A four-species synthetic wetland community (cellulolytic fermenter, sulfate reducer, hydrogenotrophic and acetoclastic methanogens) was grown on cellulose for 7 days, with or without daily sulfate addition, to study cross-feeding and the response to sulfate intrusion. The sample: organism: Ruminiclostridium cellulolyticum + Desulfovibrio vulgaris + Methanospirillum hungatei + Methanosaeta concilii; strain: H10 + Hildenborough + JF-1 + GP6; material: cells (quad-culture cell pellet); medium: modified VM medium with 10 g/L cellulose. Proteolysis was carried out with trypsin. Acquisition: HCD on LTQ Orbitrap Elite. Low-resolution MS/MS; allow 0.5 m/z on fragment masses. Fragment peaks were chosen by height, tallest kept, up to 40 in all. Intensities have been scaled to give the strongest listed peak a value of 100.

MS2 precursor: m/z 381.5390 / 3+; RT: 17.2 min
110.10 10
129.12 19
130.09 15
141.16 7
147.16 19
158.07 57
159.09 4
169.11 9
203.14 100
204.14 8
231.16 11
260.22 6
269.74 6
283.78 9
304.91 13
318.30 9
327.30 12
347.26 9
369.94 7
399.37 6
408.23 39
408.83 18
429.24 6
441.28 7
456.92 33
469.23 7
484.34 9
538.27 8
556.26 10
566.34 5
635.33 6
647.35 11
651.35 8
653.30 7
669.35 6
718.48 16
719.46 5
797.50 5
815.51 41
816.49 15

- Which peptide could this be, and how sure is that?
  MVPPAYHSIK
Match probability: 99%

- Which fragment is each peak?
  110.10,Imm-H
129.12,y(1)-H2O
147.16,y(1)
203.14,a(2)
231.16,b(2)
260.22,y(2)
304.91,y(8)+++
347.26,y(3)
408.23,y(7)++
456.92,y(8)++
484.34,y(4)
647.35,y(5)
718.48,y(6)
719.46,y(6) M+1
797.50,y(7)-H2O
815.51,y(7)
816.49,y(7) M+1

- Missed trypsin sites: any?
  No missed cleavages.

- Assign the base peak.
  m/z 203.14 = a(2); the first 2 residues (MV), charge 1+, minus CO.